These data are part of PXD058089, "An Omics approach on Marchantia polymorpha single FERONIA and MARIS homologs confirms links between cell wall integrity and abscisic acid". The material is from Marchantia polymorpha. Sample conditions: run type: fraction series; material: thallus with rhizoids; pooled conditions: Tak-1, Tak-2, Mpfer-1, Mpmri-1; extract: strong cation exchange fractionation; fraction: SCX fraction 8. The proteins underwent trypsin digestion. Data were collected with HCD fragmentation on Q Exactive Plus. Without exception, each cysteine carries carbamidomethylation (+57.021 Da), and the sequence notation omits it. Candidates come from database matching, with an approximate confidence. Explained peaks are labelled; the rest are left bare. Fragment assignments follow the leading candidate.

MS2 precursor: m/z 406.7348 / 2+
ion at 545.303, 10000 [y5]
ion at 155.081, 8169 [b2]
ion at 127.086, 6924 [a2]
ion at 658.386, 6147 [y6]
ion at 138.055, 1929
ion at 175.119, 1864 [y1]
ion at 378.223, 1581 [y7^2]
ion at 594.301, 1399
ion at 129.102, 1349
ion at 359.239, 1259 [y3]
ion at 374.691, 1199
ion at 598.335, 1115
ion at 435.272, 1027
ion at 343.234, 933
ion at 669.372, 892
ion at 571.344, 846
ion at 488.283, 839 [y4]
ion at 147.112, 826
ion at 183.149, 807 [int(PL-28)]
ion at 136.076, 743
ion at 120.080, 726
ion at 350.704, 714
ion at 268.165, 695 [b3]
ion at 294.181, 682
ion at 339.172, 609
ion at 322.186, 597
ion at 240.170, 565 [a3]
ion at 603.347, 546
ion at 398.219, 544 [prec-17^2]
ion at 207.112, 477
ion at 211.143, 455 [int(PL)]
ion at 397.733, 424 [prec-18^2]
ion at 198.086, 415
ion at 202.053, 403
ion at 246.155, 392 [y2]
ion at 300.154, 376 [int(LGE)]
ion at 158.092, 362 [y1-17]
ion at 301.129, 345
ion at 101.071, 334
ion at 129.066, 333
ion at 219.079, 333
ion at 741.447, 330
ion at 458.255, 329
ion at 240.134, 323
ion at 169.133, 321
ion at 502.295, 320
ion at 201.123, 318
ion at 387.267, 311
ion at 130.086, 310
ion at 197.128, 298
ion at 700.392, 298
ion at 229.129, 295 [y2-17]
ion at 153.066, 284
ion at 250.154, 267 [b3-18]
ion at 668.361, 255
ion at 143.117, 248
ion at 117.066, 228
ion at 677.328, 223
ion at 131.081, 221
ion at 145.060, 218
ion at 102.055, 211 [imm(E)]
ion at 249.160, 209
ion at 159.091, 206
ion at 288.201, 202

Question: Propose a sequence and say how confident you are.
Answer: GPLGELAR (99%)

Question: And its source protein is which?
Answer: Large ribosomal subunit protein uL6c (AXG93_4773s1370, A0A176WJX4), residues 91 to 98; the same sequence is also encoded elsewhere (other genes: 1).

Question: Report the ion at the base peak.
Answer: For m/z 545.303, the assignment is y5: the last 5 residues (GELAR), charge 1+.

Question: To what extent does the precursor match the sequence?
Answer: From the calculated m/z, 406.7349, an error of -0.2 ppm follows.